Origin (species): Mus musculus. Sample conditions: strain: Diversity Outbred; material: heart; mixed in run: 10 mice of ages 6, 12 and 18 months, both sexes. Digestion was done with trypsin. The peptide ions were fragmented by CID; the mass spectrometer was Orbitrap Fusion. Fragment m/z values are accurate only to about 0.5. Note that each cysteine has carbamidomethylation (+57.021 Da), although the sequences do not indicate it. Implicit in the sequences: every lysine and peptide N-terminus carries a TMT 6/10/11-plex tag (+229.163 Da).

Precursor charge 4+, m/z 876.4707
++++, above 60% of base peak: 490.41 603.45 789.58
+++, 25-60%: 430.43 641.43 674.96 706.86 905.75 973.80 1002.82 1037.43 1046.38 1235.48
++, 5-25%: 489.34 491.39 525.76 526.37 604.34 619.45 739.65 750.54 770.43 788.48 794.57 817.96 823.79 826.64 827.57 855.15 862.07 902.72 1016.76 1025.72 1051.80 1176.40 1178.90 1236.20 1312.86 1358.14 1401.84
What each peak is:
y2 +NK 490.41
y3 +I 603.45
y5 +N(+0.98)A 789.58
y6 +L 902.72
y7 +N 1016.76
y16++ 973.80
y17++ +G 1002.82
y18++ +S 1046.38
y20++ +FL 1176.40
b2 +TV 430.43
b6 794.57
b9 +TGV 1051.80
b13++ 750.54
b25++ 1358.14
b22-H2O++ 1178.90
b23-H2O++ 1235.48
y2 isotope 491.39
y3 isotope 604.34
Peptide: TVPPAVTGVTFLSGGQSEEEASINLN(+0.98)AINK (0.35); or TVPPAVTGVTFLSGGQSEEEASIN(+0.98)LNAINK (0.30); or TVPPAVTGVTFLSGGQSEEEASINLNAIN(+0.98)K (0.10)